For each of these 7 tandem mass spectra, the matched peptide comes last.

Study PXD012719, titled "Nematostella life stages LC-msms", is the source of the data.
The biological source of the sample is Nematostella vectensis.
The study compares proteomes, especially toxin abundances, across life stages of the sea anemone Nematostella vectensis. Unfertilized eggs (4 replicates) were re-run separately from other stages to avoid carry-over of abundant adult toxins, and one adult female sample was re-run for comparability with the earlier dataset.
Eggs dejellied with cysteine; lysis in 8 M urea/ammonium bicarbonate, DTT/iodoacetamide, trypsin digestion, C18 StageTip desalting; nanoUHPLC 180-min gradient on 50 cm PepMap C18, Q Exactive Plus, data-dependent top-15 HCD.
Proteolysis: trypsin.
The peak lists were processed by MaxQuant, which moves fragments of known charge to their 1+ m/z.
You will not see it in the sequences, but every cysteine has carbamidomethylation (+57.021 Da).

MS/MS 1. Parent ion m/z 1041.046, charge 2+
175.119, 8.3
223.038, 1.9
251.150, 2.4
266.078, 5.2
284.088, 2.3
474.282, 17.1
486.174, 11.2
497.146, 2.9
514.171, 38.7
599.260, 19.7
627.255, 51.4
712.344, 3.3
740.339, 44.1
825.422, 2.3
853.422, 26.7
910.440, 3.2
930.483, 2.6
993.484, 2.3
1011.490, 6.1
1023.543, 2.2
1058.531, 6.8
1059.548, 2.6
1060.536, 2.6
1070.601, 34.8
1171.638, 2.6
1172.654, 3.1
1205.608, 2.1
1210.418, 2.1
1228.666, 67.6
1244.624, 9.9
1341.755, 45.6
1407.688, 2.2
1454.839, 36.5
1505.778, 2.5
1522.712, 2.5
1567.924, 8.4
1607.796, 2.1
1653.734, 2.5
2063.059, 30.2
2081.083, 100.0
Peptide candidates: {"CTDHIIIGTPGTLLDWIR": "90%"}
Peak labels: 175.119 y1; 474.282 y3; 1070.601 y9; 1171.638 y10; 1228.666 y11; 1341.755 y12; 1454.839 y13; 1567.924 y14; 514.171 b4; 627.255 b5; 740.339 b6; 853.422 b7; 910.440 b8; 1011.490 b9; 1607.796 b15; 993.484 b9-H2O; 486.174 a4; 599.260 a5; 712.344 a6; 2081.083 precursor; 251.150 int. HI

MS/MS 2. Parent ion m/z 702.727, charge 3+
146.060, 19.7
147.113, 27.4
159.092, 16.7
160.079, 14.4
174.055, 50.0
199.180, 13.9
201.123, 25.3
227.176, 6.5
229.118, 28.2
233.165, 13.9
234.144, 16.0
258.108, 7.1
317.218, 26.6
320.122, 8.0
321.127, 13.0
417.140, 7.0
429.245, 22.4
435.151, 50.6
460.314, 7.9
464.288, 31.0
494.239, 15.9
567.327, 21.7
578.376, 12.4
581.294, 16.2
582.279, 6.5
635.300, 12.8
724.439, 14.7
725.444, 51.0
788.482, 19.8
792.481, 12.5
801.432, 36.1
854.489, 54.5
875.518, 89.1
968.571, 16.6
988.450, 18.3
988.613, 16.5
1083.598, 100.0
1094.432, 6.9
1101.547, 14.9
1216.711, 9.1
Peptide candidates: {"QELIDYKDIISSLQLLSK": "90%"}
Peak labels: 147.113 y1; 234.144 y2; 460.314 y4; 788.482 y7; 875.518 y8; 988.613 y9; 1216.711 y11; 258.108 b2; 581.294 b5-H2O; 582.279 b5-NH3; 988.450 b8-NH3; 494.239 b8-H2O++; 1101.547 b9-NH3

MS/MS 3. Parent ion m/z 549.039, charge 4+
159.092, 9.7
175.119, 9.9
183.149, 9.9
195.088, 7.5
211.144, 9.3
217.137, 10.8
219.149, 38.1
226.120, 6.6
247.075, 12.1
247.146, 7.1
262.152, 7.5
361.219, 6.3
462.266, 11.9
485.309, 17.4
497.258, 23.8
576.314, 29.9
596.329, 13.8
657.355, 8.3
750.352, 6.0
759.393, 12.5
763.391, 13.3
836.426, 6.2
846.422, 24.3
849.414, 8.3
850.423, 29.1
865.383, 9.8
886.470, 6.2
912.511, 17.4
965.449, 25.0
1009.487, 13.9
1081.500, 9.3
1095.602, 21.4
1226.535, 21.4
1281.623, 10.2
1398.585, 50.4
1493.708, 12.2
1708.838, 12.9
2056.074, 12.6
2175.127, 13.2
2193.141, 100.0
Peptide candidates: {"HGWERPGWFKPDSKPQLK": "90%"}
Peak labels: 485.309 y4; 912.511 y8; 2056.074 y17; 195.088 b2; 1281.623 b10; 1493.708 b12; 1708.838 b14; 2193.141 precursor; 159.092 Imm-W

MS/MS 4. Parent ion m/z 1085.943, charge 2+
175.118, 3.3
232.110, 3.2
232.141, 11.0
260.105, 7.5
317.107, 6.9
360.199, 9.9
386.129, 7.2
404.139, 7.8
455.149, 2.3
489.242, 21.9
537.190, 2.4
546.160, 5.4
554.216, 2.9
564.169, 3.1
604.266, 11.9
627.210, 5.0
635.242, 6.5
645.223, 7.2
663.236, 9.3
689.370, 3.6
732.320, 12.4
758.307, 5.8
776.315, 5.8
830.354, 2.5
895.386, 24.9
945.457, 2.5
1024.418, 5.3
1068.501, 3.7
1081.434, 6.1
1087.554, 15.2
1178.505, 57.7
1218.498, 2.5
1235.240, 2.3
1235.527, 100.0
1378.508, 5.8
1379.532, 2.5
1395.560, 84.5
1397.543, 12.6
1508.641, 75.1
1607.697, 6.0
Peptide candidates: {"SSGGDCVLCGPGEYQDEQGR": "99%"}
Peak labels: 175.118 y1; 232.141 y2; 360.199 y3; 489.242 y4; 604.266 y5; 732.320 y6; 895.386 y7; 1024.418 y8; 1081.434 y9; 1178.505 y10; 1235.527 y11; 1395.560 y12; 1508.641 y13; 1607.697 y14; 404.139 b5; 564.169 b6; 663.236 b7; 776.315 b8; 1218.498 y11-NH3; 1378.508 y12-NH3; 386.129 b5-H2O; 546.160 b6-H2O; 645.223 b7-H2O; 758.307 b8-H2O; 635.242 a7; 232.110 int. CV-CO; 260.105 int. CV; 317.107 int. SGGD

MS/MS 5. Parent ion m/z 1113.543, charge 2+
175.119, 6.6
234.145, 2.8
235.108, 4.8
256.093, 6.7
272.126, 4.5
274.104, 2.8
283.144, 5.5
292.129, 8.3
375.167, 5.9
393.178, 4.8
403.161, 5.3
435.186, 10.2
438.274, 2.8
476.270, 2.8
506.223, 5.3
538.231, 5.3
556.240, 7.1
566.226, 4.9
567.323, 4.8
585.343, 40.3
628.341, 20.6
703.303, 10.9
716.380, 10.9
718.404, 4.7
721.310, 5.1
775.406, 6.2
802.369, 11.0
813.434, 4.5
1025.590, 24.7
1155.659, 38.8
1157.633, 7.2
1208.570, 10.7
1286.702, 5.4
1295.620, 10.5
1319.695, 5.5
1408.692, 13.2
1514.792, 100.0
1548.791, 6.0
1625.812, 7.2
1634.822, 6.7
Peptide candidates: {"GESFYQPMMPQLVELLESK": "90%"}
Peak labels: 234.145 y2; 476.270 y4; 718.404 y6; 1155.659 y10; 1286.702 y11; 1514.792 y13; 274.104 b3; 1625.812 y14-NH3; 256.093 b3-H2O; 403.161 b4-H2O; 566.226 b5-H2O; 235.108 int. SF; 292.129 int. YQ; 438.274 int. PQLV

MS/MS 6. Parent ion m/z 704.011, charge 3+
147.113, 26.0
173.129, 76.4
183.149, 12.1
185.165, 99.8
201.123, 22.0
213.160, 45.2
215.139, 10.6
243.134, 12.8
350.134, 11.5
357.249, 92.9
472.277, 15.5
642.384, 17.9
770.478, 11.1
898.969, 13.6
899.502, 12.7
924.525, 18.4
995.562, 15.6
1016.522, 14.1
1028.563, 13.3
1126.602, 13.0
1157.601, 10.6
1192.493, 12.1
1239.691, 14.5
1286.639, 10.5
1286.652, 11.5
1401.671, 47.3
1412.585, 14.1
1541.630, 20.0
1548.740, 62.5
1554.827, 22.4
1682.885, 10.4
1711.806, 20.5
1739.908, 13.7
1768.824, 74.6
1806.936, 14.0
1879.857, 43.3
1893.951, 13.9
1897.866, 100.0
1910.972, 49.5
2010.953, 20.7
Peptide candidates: {"VLEGYFDEEEEKAVDPIK": "99%"}
Peak labels: 147.113 y1; 357.249 y3; 472.277 y4; 642.384 y6; 770.478 y7; 1028.563 y9; 1157.601 y10; 1286.652 y11; 1401.671 y12; 1548.740 y13; 1711.806 y14; 1768.824 y15; 1897.866 y16; 2010.953 y17; 213.160 b2; 1879.857 y16-H2O; 185.165 a2; 215.139 int. LE-CO; 243.134 int. LE; 350.134 int. EGY

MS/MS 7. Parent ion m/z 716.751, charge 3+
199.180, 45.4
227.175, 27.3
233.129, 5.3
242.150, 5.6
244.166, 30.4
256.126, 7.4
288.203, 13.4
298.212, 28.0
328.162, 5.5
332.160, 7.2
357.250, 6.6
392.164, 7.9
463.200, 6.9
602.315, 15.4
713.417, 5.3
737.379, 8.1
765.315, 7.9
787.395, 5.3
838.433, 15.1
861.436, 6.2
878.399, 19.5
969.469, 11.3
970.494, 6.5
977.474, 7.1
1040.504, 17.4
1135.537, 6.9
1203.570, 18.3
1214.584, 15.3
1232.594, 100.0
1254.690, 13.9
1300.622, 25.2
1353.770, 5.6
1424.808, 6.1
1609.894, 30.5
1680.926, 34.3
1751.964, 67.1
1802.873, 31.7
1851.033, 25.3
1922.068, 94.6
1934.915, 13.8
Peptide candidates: {"IIAVAAGQAVDANKLEQVLPK": "99%"}
Peak labels: 244.166 y2; 357.250 y3; 713.417 y6; 1353.770 y12; 1424.808 y13; 1609.894 y15; 1680.926 y16; 1751.964 y17; 1851.033 y18; 1922.068 y19; 227.175 b2; 298.212 b3; 199.180 a2; 242.150 int. AVA; 328.162 int. AAGQ